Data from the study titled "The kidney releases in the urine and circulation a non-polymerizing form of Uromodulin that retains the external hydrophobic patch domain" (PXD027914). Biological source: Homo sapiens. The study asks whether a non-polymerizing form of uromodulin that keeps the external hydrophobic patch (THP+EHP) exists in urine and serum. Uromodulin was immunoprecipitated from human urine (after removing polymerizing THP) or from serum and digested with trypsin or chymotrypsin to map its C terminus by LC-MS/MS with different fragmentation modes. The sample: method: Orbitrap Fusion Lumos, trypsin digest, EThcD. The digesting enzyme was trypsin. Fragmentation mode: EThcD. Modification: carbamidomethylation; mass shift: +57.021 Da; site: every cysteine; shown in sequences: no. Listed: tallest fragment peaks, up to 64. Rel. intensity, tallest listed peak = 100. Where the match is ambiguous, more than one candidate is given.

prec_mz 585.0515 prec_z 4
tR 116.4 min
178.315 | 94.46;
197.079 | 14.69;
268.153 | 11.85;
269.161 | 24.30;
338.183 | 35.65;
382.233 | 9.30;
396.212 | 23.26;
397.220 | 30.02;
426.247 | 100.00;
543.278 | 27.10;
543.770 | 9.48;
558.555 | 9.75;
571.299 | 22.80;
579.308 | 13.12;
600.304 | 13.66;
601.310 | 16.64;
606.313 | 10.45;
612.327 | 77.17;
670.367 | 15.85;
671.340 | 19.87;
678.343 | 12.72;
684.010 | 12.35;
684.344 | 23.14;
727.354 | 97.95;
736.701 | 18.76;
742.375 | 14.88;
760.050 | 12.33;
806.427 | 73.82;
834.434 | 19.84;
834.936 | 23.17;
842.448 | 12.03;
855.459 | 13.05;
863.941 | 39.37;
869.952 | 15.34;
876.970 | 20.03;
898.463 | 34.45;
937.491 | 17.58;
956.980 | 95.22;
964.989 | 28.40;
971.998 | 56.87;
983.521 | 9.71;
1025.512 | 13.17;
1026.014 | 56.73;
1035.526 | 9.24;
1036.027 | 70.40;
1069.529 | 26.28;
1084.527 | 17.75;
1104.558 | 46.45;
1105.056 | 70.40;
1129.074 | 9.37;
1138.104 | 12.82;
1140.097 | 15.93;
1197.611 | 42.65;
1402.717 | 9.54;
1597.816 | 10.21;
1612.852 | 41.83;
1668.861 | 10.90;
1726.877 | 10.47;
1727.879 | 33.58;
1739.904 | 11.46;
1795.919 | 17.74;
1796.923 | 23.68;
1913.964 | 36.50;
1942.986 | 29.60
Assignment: LASHWDLPM[Oxidation]LSAGALAAGFQHK, confident, 99%
Molecular formula: C106H161N29O29S
Theoretical neutral mass: 2336.1736 Da
Mass error: +1.4 ppm
Cleavages seen: 16 of 21
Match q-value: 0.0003
Protein's organism: Homo sapiens
Observed mass: 2336.177 Da
Order taken from the database: L1-S3, L7-P8, S11-A12, G13-A14
Matched peaks: y(12)²⁺ at 579.308, y(18)²⁺ at 964.989, z(2) at 268.153, z(3) at 396.212, z(4) at 543.278, z(5) at 600.304, z(6) at 671.340, z(7) at 742.375, z(8) at 855.459, z(10) at 983.521, z(12)²⁺ at 571.299, z(16)²⁺ at 806.427, z(17) at 1726.877, z(17)²⁺ at 863.941, z(18)²⁺ at 956.980, z(19)²⁺ at 1025.512, z(19)³⁺ at 684.010, c(4) at 426.247, c(5) at 612.327, c(6) at 727.354, c(8) at 937.491, c(9) at 1084.527, c(10) at 1197.611, c(12)²⁺ at 678.343, c(16)²⁺ at 834.434, c(17)²⁺ at 869.952, c(18) at 1795.919, c(18)²⁺ at 898.463, c(19) at 1942.986, c(19)²⁺ at 971.998, c(20)²⁺ at 1036.027, c(21)²⁺ at 1104.558, c(21)³⁺ at 736.701, z(2)+H at 269.161, z(3)+H at 397.220, z(5)+H at 601.310, z(14)+H at 1402.717, z(16)+H at 1612.852, z(17)+H at 1727.879, z(18)+H at 1913.964, z(19)³⁺ isotope at 684.344, c(16)²⁺ isotope at 834.936, c(21)²⁺ isotope at 1105.056, c(18) isotope at 1796.923